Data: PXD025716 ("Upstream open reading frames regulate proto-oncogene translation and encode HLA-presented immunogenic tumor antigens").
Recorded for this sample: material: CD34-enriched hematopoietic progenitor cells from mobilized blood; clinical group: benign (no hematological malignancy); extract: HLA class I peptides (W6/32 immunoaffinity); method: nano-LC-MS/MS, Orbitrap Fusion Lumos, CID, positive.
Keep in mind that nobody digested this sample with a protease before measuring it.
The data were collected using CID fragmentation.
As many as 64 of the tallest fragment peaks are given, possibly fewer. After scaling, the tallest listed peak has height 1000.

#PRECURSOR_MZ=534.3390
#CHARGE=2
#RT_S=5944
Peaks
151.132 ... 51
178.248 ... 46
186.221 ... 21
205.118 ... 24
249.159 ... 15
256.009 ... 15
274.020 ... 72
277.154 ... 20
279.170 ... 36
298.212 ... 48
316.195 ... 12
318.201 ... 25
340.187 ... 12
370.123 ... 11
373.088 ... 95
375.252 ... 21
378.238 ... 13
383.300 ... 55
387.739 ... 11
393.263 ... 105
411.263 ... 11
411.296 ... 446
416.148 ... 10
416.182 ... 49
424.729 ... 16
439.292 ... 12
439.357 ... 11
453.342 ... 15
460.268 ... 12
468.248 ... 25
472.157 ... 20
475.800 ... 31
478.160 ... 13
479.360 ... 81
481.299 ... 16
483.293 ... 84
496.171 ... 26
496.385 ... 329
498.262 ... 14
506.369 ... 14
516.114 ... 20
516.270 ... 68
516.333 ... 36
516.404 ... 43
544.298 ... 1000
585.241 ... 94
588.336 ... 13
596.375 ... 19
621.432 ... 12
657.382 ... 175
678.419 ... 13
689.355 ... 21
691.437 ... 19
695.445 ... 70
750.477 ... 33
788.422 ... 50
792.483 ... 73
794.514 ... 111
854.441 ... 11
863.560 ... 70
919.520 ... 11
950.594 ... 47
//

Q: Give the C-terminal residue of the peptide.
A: Valine (V).

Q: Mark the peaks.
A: 205.12 (y2 +SV), 318.20 (y3 +L), 544.30 (y5 +PE), 657.38 (y6 +L), 298.21 (b3 +LLA), 411.30 (b4 +L), 621.43 (b6 +LP), 750.48 (b7 +E), 863.56 (b8 +L), 950.59 (b9 +S), 506.37 (b5-H2O), 383.30 (a4), 340.19 (internal LPE)

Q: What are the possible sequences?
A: LLALLPELSV [0.99]

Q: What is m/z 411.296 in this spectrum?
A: The annotation at m/z 411.296 is b4, which stands for the first 4 residues (LLAL), charge 1+.

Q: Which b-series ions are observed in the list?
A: b3, b4, b6, b7, b8 and b9.